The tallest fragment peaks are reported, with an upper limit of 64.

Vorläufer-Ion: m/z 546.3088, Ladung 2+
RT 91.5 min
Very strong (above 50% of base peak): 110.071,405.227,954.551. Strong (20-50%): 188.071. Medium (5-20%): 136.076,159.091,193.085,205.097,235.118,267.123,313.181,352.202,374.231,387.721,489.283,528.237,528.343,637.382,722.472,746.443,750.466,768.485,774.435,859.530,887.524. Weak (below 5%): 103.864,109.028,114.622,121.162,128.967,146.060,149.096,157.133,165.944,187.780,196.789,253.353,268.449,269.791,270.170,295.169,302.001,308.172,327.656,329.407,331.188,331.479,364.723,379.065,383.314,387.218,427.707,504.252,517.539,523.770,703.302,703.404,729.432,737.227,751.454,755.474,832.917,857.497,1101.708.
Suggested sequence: HPARLGAALW 0.99
PTMs: none
Calculated monoisotopic mass: 1090.6036 Da
Precursor error: -0.5 ppm
Share of listed intensity explained: 48%
Bonds covered: 5 of 9
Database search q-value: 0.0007
Assigned peaks: 110.071 Imm-H, 954.551 y9, 774.435 b8, 859.530 a9, 205.097 y1, 235.118 b2, 746.443 a8, 887.524 b9, 159.091 Imm-W, 387.721 b8^2+, 352.202 b7^2+, 703.404 b7, 857.497 y8, 308.172 b6-NH3^2+

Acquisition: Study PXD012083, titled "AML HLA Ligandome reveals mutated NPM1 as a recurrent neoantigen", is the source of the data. This sample is of Homo sapiens origin. Sample details: material: peripheral blood mononuclear cells; clinical group: acute myeloid leukemia; extract: HLA-bound peptides (immunoprecipitation). Note that the peptides were measured with no protease digestion. Precursor fragmentation: HCD.